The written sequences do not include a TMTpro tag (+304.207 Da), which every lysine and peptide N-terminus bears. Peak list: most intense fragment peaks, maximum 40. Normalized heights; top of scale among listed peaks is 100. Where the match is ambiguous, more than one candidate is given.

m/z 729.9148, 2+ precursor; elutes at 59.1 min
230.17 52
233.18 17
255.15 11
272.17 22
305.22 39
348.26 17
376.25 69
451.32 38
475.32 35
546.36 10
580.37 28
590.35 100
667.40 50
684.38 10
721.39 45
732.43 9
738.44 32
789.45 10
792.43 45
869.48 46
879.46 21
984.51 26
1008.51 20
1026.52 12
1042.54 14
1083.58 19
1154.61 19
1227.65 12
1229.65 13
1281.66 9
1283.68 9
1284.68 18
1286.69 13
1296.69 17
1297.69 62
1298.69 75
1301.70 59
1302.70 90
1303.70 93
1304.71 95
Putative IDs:
- AVDMASEK - 0.99
Modifications: only the fixed ones
Molecular formula: C50[13C]14H109N11[15N]4O20S
Explained intensity: 46%
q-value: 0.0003
Protein: SAP domain-containing ribonucleoprotein (Sarnp, Q9D1J3)
Taxon: Mus musculus
Residues the ladder does not order: none
Annotation:
| m/z | ion |
|---|---|
| 590.35 | b3 |
| 376.25 | b1 |
| 667.40 | y3 |
| 869.48 | y5 |
| 721.39 | b4 |
| 792.43 | b5 |
| 305.22 | intact tag |
| 451.32 | y1 |
| 475.32 | b2 |
| 738.44 | y4 |
| 580.37 | y2 |
| 984.51 | y6 |
| 879.46 | b6 |
| 1008.51 | b7 |
| 1083.58 | y7 |
| 348.26 | a1 |

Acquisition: The sample originates from Mus musculus. The study examines how protein solubility in mouse cerebellum changes with age, profiling soluble and insoluble (insolubilome) tissue fractions. Samples were pooled in one 18-plex TMT set, and each run is one basic pH reverse phase fraction of that pooled mix. Conditions of this sample: run type: fraction series; material: cerebellum; fraction: 64. The protease here was trypsin. Acquisition: HCD on Orbitrap Exploris 480.